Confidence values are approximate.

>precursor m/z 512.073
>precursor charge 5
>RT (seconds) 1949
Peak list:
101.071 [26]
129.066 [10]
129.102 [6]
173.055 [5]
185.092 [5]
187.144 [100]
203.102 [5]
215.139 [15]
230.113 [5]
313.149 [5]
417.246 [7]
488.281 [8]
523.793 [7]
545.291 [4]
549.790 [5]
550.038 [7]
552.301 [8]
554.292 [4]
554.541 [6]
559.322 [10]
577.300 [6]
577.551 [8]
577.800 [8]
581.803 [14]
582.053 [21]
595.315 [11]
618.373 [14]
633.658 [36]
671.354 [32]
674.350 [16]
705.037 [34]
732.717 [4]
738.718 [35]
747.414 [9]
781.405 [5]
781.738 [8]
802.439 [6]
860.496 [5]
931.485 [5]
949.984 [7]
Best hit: TIGATTLDEYRKYIEKDAALER (almost certain)
Mods: none; Chemical formula: C112H182N30O38; Monoisotopic mass: 2555.3231 Da; Share of listed intensity explained: 75%; Cleavages seen: 13 of 21; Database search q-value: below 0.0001; Protein: Chaperone protein ClpB (clpB, B2UQD4); Location: 309-330; Protein's organism: Akkermansia muciniphila; Neutral mass: 2555.329 Da; Residues whose order the peaks leave open: T1-I2, G3-A4, Y10-I14, L20-R22
Matched peaks:
101.071 internal GA-28
129.066 internal GA
185.092 internal TT-18
187.144 a2
203.102 internal TT
215.139 b2
230.113 internal GAT
417.246 y3
488.281 y4
545.291 b6
552.301 y13^3+
559.322 y5
595.315 y14^3+
633.658 y15^3+
671.354 y16^3+
674.350 y6
705.037 y17^3+
738.718 y18^3+
781.405 y20^3+
781.738 y20^3+ isotope
802.439 y7
931.485 y8
949.984 y15^2+

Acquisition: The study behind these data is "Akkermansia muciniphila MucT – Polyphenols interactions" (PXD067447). The sample under study is from Akkermansia muciniphila ATCC BAA-835. Protease: trypsin. Instrument used: Orbitrap Exploris 480. Fragmentation used: HCD.